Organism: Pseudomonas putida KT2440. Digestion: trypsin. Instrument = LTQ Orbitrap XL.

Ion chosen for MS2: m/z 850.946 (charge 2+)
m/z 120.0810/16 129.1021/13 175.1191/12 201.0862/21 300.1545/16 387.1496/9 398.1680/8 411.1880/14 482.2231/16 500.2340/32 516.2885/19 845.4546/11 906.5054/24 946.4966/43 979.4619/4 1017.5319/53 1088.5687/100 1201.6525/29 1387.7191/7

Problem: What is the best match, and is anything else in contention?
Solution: EALDAIAATTLDNINR
Confidence in the match: 99%

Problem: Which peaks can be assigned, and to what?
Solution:
175.1191 y1
201.0862 b2
300.1545 ALD internal
411.1880 b4-18
482.2231 b5-18
500.2340 b5
516.2885 y4
845.4546 y7
946.4966 y8
1017.5319 y9
1088.5687 y10
1201.6525 y11
1387.7191 y13

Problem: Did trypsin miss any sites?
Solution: Missed sites: 0.

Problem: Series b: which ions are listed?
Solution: b2 and b5.